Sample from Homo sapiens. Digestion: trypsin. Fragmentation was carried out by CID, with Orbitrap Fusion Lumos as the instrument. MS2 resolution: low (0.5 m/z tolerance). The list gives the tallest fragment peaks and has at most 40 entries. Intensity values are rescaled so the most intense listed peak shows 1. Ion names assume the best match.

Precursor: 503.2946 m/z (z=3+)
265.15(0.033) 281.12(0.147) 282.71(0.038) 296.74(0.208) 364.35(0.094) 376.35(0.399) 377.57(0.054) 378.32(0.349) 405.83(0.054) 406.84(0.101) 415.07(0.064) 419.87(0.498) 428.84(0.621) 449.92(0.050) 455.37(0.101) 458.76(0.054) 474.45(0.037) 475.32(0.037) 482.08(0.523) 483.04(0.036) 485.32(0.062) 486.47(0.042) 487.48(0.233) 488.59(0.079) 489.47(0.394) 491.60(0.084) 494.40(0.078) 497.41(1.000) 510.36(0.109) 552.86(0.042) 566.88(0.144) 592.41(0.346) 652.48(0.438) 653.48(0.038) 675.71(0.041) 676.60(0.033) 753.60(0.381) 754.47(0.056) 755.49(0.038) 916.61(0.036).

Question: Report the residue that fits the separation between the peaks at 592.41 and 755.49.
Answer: The step is 163.08; tyrosine (Y) has residue mass 163.06 and matches it.

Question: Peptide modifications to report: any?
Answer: Yes; a TMT 6/10/11-plex tag on the N-terminus and a TMT 6/10/11-plex tag on K8.

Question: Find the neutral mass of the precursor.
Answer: Result 1506.862 Da; calc: (m/z − 1.00728) × 3.

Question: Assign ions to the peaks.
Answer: 376.35: y1, 489.47: y2, 652.48: y3, 753.60: y4, 916.61: y5, 458.76: y5^2, 455.37: b2, 592.41: b3, 296.74: b3^2, 755.49: b4, 378.32: b4^2, 428.84: b5^2, 510.36: b6^2, 566.88: b7^2, 449.92: y5-18^2, 419.87: b5-18^2, 497.41: parent-18^3, 653.48: y3 13C, 754.47: y4 13C

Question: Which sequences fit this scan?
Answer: (+229.16)-PQHYTYLK(+229.16) (prob. 99%)

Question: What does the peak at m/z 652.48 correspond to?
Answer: m/z 652.48, ion y3, the last 3 residues (YLK), charge 1+.